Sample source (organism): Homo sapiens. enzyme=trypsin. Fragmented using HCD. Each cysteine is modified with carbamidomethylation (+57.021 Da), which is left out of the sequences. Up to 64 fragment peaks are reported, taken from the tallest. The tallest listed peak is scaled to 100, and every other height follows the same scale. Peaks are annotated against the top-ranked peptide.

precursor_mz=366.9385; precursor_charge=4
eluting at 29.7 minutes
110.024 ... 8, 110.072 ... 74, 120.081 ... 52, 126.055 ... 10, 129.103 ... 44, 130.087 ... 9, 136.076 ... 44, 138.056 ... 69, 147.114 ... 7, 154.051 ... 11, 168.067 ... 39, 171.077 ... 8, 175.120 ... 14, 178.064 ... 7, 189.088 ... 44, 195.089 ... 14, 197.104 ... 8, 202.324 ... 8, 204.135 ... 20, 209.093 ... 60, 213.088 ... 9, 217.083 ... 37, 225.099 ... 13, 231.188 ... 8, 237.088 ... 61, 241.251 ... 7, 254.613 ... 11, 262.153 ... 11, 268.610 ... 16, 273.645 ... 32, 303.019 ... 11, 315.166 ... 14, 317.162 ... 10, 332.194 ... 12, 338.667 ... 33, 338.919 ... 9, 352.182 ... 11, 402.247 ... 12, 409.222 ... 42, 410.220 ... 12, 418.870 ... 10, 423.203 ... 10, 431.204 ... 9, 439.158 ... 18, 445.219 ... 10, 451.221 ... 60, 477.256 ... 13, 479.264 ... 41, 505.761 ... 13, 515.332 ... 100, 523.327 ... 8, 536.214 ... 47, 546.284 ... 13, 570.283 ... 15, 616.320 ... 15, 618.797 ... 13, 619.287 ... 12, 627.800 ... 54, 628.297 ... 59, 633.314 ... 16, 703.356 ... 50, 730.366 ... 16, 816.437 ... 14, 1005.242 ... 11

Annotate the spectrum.
y1 +K 147.114
y2 +G 204.135
y3 +Q 332.194
y4 +F 479.264
y5 +H 616.320
y6 +S 703.356
y6^2 352.182
y7 +I 816.437
y8^2 +H 477.256
y9^2 +G 505.761
y10^2 +E 570.283
y11^2 +N(+0.98) 627.800
y11^3 418.870
y12^3 +P 451.221
y12^4 338.667
y1-H2O 129.103
y1-NH3 130.087
y3-NH3 315.166
y11-H2O^2 618.797
y11-NH3^2 619.287
int(N(+0.98)EGH) 439.158
int(PN(+0.98)EGH) 536.214
H immonium 110.072
F immonium 120.081
y12^4 M+1 338.919
y11^2 M+1 628.297

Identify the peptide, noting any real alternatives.
IPN(+0.98)EGHISHFQGK [confident, 99%]